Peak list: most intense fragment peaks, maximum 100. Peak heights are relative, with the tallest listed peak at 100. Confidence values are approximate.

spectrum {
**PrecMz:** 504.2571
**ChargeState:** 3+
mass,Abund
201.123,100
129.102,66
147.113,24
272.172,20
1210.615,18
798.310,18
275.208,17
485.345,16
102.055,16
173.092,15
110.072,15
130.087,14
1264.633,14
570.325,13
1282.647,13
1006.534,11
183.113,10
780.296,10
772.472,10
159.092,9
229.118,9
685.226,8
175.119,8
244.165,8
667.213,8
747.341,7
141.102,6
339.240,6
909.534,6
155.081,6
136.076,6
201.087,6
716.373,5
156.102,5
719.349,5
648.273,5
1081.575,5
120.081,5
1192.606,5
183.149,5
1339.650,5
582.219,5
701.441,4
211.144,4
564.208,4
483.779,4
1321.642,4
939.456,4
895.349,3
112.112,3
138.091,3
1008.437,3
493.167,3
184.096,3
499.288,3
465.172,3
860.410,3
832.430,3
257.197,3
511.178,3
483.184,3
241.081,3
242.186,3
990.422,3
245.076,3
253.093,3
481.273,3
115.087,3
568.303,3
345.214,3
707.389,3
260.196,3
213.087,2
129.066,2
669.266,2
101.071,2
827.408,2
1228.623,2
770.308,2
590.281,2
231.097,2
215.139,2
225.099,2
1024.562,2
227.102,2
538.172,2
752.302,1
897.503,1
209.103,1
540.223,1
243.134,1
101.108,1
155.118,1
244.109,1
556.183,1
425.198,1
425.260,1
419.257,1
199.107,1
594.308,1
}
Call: DLEEDHACIPIKK - 99%
PTMs: none
Calculated monoisotopic mass: 1509.7497 Da
Precursor mass error: -0.2 ppm
Share of listed intensity explained: 49%
Bond coverage: 8 of 12
Protein: Elongation factor 2 (EEF2, P13639)
Neutral mass: 1509.749 Da
Peak assignments: 147.113 = y1; 275.208 = y2; 485.345 = y4; 701.441 = y6; 772.472 = y7; 909.534 = y8; 1024.562 = y9; 1282.647 = y11; 229.118 = b2; 129.102 = y1-18; 130.087 = y1-17; 257.197 = y2-18; 568.303 = y10-18^2; 1264.633 = y11-18; 201.123 = a2; 339.240 = PIK internal; 425.198 = HACI internal; 511.178 = EEDH internal; 101.108 = K immonium; 102.055 = E immonium; 110.072 = H immonium

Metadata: Sample origin: Homo sapiens. Affinity-based chemoproteomics was used to find protein targets of the G9a/GLP inhibitor UNC0638 and its inactive control UNC0737. A biotinylated UNC0638 analogue on streptavidin beads enriched binders from MCF7 or PBMC lysates pre-incubated with DMSO, UNC0638 or UNC0737 as competitors. Sample conditions: strain: MCF7; material: whole cell lysate; extract: affinity pull-down on immobilised UNC0965 (biotinylated UNC0638). Proteins were proteolysed with trypsin. MS used: Q Exactive. Peaks come from MaxQuant's processed lists, in which most multiply charged fragments are given as 1+.